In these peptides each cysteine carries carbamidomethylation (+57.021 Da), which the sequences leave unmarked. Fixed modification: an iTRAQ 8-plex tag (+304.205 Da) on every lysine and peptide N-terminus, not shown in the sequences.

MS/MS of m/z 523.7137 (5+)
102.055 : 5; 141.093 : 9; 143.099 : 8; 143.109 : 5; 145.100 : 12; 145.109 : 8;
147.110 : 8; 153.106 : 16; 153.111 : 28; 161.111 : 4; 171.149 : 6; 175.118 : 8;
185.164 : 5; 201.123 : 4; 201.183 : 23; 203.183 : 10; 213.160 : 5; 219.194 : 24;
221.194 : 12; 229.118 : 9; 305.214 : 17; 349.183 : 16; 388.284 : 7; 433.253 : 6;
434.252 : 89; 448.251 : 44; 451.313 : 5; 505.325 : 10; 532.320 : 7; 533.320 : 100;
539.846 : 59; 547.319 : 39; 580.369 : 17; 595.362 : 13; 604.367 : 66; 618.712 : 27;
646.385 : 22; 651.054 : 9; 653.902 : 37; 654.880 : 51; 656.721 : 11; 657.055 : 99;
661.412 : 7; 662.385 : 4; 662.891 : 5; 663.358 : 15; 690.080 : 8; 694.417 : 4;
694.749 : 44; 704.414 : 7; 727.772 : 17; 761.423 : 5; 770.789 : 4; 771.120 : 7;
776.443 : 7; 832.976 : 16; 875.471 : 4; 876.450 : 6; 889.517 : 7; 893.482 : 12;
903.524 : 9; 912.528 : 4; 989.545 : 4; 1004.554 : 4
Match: EVLDDKVEKVVVSSR (secure)
Modified residues: only the fixed ones | Calculated mass: 2613.5469 Da | Precursor mass error: -5.7 ppm | Matched intensity: 72% | Cleavages seen: 12 of 14 | Precursor neutral mass: 2613.532 Da
Fragment annotation: 102.055 -> imm E, 175.118 -> y(1), 185.164 -> int(VL-28), 201.123 -> int(LD-28), 213.160 -> int(VL), 229.118 -> int(LD), 305.214 -> intact tag, 349.183 -> y(3), 434.252 -> b(1), 448.251 -> y(4), 505.325 -> a(2), 533.320 -> b(2), 539.846 -> y(7)^2, 547.319 -> y(5), 580.369 -> y(10)^3, 595.362 -> y(8)-18^2, 604.367 -> y(8)^2, 618.712 -> y(11)^3, 653.902 -> y(9)^2, 654.880 -> b(6)^2, 657.055 -> b(9)^3, 661.412 -> int(KVE), 663.358 -> int(DDK), 690.080 -> b(10)^3, 694.749 -> y(13)^3, 704.414 -> b(7)^2, 727.772 -> y(14)^3, 761.423 -> b(4), 776.443 -> int(LDDK), 876.450 -> b(5)

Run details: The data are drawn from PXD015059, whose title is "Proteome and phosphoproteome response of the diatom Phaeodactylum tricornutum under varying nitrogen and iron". Sample organism: Phaeodactylum tricornutum. Sample details: material: cells; fraction: fraction 4. Analysis was carried out on LTQ Orbitrap Velos.